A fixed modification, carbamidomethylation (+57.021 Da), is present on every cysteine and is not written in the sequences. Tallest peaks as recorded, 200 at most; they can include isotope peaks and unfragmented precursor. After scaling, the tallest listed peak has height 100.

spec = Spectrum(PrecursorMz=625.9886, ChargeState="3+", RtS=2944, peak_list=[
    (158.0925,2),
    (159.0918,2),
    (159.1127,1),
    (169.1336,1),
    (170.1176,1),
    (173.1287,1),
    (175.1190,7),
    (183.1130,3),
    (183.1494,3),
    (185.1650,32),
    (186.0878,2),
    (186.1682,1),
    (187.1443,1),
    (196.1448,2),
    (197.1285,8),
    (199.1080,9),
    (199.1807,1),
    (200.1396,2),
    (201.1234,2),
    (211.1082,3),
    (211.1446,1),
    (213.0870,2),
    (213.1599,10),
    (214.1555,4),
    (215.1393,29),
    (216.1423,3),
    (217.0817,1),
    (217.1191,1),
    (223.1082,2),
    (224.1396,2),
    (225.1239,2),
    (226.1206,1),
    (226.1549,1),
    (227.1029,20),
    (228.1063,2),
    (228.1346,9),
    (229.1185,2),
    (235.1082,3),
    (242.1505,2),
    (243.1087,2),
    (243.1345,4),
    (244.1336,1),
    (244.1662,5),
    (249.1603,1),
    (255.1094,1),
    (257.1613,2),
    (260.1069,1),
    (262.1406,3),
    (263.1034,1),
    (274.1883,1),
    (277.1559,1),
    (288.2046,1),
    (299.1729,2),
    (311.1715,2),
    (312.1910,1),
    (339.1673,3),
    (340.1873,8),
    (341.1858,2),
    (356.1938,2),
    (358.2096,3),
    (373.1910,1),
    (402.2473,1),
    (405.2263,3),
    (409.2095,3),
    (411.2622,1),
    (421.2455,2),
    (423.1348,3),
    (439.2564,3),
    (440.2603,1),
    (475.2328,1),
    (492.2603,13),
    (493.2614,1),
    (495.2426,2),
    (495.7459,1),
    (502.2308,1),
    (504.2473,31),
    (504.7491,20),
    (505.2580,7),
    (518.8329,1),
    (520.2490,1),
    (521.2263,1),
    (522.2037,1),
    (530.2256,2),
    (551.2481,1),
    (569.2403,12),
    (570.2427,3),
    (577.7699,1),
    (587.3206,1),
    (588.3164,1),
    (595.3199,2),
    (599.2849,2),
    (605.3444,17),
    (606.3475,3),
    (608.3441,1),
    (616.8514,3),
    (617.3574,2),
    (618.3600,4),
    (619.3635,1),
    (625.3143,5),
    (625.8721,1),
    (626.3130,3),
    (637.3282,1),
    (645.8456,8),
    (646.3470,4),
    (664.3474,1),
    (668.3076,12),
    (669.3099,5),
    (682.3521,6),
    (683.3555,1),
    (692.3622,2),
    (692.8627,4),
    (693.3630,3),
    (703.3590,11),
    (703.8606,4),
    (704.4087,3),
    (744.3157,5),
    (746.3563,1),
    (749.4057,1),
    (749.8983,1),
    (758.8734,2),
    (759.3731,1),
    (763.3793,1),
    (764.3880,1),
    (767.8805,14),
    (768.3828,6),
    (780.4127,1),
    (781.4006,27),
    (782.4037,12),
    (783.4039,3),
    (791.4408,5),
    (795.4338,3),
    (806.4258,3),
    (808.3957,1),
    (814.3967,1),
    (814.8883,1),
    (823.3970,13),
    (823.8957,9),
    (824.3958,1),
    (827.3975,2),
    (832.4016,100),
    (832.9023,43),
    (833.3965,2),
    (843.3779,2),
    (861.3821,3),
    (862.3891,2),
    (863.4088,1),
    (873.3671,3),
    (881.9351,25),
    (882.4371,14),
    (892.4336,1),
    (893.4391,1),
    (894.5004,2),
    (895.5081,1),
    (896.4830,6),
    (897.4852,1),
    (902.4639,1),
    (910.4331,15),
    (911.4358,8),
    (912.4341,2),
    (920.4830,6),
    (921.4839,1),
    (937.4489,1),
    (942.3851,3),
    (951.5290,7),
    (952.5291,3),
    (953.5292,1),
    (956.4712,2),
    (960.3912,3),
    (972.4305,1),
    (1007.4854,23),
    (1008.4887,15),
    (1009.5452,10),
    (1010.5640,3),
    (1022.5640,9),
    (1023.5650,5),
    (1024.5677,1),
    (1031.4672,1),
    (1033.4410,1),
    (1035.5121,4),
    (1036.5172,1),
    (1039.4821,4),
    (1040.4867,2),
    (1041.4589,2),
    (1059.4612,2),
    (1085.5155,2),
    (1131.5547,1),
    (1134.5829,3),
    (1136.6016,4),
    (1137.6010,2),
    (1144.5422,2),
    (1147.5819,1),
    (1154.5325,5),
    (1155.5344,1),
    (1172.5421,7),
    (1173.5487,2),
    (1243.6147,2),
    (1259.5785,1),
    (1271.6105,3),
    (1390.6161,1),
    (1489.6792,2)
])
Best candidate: LVEEN(+0.98)RVDESVLSMVR (99%)
Modified residues: deamidation on N5
Theoretical neutral mass: 1874.9408 Da
Precursor error: +1.7 ppm
Cleavages seen: 15 of 15
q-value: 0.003
Precursor neutral mass: 1874.944 Da
Order not fixed by the main ion series: none
Assignments: 158.0925: y(1)-NH3, 173.1287: int LS-CO, 175.1190: y(1), 183.1130: int LS-H2O, 185.1650: a(2), 186.1682: a(2) M+1, 201.1234: int LS, 211.1082: int VE-H2O, 213.1599: b(2), 217.0817: int ES, 229.1185: int VE, 257.1613: y(2)-NH3, 274.1883: y(2), 405.2263: y(3), 475.2328: y(4)-NH3, 492.2603: y(4), 493.2614: y(4) M+1, 569.2403: b(5)-NH3, 570.2427: b(5)-NH3 M+1, 577.7699: b(10)-H2O++, 588.3164: y(5)-NH3, 605.3444: y(5), 606.3475: y(5) M+1, 637.3282: y(11)-NH3++, 645.8456: y(11)++, 646.3470: y(11)++ M+1, 703.3590: y(12)++, 703.8606: y(12)++ M+1, 704.4087: y(6), 758.8734: y(13)-H2O++, 759.3731: y(13)-H2O++ M+1, 767.8805: y(13)++, 768.3828: y(13)++ M+1, 791.4408: y(7), 823.3970: y(14)-H2O++, 823.8957: y(14)-H2O++ M+1, 824.3958: y(14)-H2O++ M+2, 832.4016: y(14)++, 832.9023: y(14)++ M+1, 833.3965: y(14)++ M+2, 881.9351: y(15)++, 882.4371: y(15)++ M+1, 920.4830: y(8), 921.4839: y(8) M+1, 956.4712: b(8), 1035.5121: y(9), 1036.5172: y(9) M+1, 1085.5155: b(9), 1134.5829: y(10), 1144.5422: a(10), 1154.5325: b(10)-H2O, 1155.5344: b(10)-H2O M+1, 1172.5421: b(10), 1173.5487: b(10) M+1, 1243.6147: a(11), 1271.6105: b(11)

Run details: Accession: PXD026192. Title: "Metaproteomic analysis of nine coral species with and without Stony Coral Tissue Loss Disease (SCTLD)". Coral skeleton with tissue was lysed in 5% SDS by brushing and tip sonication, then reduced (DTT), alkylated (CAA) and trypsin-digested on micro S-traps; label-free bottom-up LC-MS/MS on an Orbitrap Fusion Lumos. Experimental condition: organism: Meandrina meandrites; material: coral nubbin (tissue with skeleton). Protease: trypsin. Instrument = Orbitrap Fusion Lumos.